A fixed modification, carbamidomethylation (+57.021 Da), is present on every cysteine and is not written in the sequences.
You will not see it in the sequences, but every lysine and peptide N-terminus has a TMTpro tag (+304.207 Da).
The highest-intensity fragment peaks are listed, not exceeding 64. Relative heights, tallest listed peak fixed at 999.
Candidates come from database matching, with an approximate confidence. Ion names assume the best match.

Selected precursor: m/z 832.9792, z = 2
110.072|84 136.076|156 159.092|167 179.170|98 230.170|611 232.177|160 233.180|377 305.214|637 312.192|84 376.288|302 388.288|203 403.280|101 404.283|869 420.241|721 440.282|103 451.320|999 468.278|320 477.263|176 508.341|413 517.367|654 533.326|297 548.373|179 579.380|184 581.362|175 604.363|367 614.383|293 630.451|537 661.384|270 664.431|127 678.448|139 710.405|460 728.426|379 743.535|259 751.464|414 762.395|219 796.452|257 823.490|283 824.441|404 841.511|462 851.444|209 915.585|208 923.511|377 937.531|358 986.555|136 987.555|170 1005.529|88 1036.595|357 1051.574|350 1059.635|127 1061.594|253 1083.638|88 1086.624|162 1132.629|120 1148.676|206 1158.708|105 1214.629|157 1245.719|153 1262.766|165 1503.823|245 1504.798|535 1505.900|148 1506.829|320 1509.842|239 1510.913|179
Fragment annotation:
immonium Y 136.076
whole tag 305.214
b1 420.241
y1 451.320
b2 533.326
b3 604.363
y2 614.383
b4 661.384
y3 728.426
a5 796.452
b5 824.441
y4 841.511
b6 937.531
y5-NH3 987.555
b7 1051.574
y6 1061.594
y7 1132.629
b8 1214.629
y8 1245.719
Putative peptide: DLAGYLNYK [almost certain]
Modified residues: only the fixed ones | Elemental formula: C65[13C]14H123N13[15N]4O21 | Precursor mass error: +0.5 ppm | Cleavages seen: 8 of 8 | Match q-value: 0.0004 | Species: Python bivittatus | Precursor neutral mass: 1663.944 Da | Residues the ladder does not order: none

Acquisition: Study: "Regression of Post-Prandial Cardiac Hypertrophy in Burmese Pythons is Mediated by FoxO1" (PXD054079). Organism: Python bivittatus. Experimental condition: material: heart ventricle tissue; mixed: pooled feeding timepoints (TMT multiplex). The sample was digested using trypsin. Instrument for these spectra: Q Exactive HF-X. Charge deconvolution was applied to those fragments whose charge was readable.